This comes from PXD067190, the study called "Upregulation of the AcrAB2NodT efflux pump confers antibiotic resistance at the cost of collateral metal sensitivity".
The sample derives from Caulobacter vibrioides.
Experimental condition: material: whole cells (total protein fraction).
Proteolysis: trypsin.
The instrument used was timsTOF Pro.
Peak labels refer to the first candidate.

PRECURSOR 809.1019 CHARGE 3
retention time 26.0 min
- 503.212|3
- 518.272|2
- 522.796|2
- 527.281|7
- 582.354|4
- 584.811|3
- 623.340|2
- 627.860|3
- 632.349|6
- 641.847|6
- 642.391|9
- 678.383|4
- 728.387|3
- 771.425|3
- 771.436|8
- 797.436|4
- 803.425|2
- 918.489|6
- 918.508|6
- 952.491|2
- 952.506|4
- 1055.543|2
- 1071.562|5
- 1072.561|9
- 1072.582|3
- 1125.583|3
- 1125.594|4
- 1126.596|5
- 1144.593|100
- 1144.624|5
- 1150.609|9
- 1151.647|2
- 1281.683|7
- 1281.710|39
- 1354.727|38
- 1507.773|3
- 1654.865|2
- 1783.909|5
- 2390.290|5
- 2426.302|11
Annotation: 642.391 (y6); 771.436 (y7); 918.508 (y8); 1144.593 (y10); 1354.727 (y12); 728.387 (y13++); 582.354 (b6); 1071.562 (b11); 584.811 (b12++); 1281.710 (b13); 1507.773 (b15); 1654.865 (b16); 1783.909 (b17); 1126.596 (y10-H2O); 952.506 (b10-H2O); 527.281 (b11-H2O++); 1150.609 (b12-H2O); 632.349 (b13-H2O++); 803.425 (parent-NH3+++); 503.212 (int. PEFE)
Candidate peptides: {"KTPAALTAESTPLPEFEPLTGVR": "fairly confident, 90%"}
Calculated mass: 2424.2900 Da | Precursor error: -2.5 ppm | Share of listed intensity explained: 75% | Bonds covered: 8 of 22 | Measured neutral mass: 2424.284 Da